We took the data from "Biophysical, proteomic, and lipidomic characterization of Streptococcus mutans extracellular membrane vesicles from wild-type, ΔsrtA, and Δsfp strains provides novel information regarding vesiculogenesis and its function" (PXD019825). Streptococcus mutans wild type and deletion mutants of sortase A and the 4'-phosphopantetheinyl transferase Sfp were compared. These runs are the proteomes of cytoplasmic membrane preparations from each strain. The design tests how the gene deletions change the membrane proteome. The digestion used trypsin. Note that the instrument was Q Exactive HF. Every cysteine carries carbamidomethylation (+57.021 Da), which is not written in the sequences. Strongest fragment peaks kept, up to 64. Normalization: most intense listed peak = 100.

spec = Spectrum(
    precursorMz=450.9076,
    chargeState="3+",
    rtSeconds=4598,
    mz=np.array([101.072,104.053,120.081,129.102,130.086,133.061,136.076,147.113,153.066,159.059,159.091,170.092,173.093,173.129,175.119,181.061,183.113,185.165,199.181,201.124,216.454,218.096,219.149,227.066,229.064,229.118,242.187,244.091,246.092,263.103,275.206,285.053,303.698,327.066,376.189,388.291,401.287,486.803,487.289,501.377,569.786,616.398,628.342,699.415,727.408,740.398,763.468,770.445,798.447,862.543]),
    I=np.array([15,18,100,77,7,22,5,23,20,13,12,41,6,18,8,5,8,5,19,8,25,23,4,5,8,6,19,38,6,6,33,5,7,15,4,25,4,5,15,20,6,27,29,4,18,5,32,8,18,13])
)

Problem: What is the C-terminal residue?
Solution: K (lysine).

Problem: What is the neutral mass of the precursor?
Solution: With 1.00728 as the proton mass, (m/z − 1.00728) × 3 = 1349.701 Da.

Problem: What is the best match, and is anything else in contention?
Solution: NMDQVFDILKK
Confidence: secure

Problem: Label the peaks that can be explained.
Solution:
147.113: y1
275.206: y2
388.291: y3
501.377: y4
616.398: y5
763.468: y6
862.543: y7
246.092: b2
129.102: y1-H2O
130.086: y1-NH3
486.803: y8-H2O++
487.289: y8-NH3++
229.064: b2-NH3
218.096: a2
201.124: int. DI-CO
229.118: int. DI
242.187: int. LK
244.091: int. DQ
263.103: int. FD
376.189: int. FDI
101.072: immonium Q
104.053: immonium M
120.081: immonium F